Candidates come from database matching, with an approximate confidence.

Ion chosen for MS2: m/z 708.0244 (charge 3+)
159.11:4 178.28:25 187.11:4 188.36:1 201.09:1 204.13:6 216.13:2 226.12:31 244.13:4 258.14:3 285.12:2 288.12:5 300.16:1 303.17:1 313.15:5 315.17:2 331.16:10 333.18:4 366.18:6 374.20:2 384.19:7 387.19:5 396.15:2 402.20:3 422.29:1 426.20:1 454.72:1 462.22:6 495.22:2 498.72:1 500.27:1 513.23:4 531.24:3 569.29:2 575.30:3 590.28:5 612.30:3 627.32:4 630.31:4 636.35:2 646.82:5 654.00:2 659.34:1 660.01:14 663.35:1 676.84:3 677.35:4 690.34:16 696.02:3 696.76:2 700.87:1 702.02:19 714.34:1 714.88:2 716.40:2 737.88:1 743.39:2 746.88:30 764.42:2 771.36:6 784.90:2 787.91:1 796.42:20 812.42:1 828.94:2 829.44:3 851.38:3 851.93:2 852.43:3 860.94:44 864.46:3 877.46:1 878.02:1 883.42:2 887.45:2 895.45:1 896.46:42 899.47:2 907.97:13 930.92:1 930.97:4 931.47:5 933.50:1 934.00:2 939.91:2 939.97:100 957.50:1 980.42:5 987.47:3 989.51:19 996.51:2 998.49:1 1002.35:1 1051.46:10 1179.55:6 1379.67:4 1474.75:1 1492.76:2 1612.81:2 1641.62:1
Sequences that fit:
- GSVSAEVISLKAEEM[Oxidation]IEEGK (0.99)
Modifications: oxidation on M15
Molecular formula: C89H152N22O35S
Calculated monoisotopic mass: 2121.0511 Da
Precursor mass error: +0.1 ppm
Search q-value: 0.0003
Species: Bacillus subtilis
Observed mass: 2121.051 Da
Fragment annotation: 939.97 y17++, 860.94 y15++, 896.46 y16++, 226.12 b3-H2O+, 746.88 y13++, 796.42 y14++, 989.51 y18++, 702.02 precursor-H2O+++, 690.34 y12++, 660.01 y18+++, 907.97 y17-CH4SO++, 1051.46 y9+, 331.16 b4+, 384.19 b5-H2O+, 1179.55 y10+, 204.13 y2+, 462.22 y4+, 288.12 int(SAE), 590.28 y10++, 980.42 y8+, 931.47 y17-H2O++ isotope, 646.82 y11++, 387.19 int(VSAE), 313.15 b4-H2O+, 1379.67 y12+, 630.31 b7+, 930.97 y17-H2O++, 333.18 y3+, 244.13 b3+, 513.23 b6-H2O+, 187.11 y2-NH3+, 531.24 b6+, 852.43 y15-H2O++ isotope, 864.46 y16-CH4SO++, 575.30 y5+, 402.20 b5+, 829.44 y15-CH4SO++ isotope, 612.30 b7-H2O+, 258.14 int(VSA), 851.38 y7+, 987.47 y9-CH4SO+, 828.94 y15-CH4SO++, 315.17 y3-H2O+, 743.39 b8+, 714.88 y13-CH4SO++, 374.20 a5+, 216.13 a3+, 764.42 y14-CH4SO++, 636.35 b13++, 887.45 y16-H2O++, 1492.76 y13+, 851.93 y15-H2O++, 895.45 b17++, 812.42 b9-H2O+, 787.91 y14-NH3++, 1474.75 y13-H2O+, 300.16 int(AEV), 957.50 y18-CH4SO++, 201.09 int(AE), 737.88 y13-H2O++, 303.17 a4+, 700.87 b14++, 426.20 y7++

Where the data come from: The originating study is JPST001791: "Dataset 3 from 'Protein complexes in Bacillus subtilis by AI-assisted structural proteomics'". Sample: Bacillus subtilis subsp. subtilis str. 168. Digestion: trypsin. The instrument in this experiment was Orbitrap Fusion Lumos.